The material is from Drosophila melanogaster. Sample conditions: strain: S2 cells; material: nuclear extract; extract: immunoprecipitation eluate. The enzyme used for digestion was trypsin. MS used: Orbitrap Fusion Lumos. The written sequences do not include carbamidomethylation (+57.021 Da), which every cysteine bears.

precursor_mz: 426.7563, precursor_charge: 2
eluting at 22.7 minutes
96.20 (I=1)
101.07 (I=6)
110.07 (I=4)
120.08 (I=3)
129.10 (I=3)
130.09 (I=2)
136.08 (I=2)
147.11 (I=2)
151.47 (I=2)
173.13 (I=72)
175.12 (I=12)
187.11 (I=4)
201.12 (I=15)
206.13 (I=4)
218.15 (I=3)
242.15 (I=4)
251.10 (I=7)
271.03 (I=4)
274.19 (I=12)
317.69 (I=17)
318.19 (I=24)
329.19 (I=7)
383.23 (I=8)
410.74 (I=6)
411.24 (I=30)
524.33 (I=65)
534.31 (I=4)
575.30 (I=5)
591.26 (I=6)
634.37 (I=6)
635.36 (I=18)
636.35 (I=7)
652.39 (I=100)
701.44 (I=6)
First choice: SLQLHVR (0.99)
Modified residues: none
Formula: C37H65N13O10
Calculated mass: 851.4977 Da
Protein match: Calcyclin-binding protein (Dmel\CG3226, Q9W3Y3)
Organism: Drosophila melanogaster
Measured neutral mass: 851.498 Da
Specificity: one end was not made by the enzyme
Residues the ladder does not order: none
Ion assignments: imm. Q (101.07), imm. H (110.07), a2 (173.13), y1 (175.12), b2 (201.12), internal-LQ (242.15), y2 (274.19), y5-NH3++ (318.19), b3 (329.19), y6++ (383.23), y3 (411.24), y4 (524.33), y5-NH3 (635.36), y5 (652.39)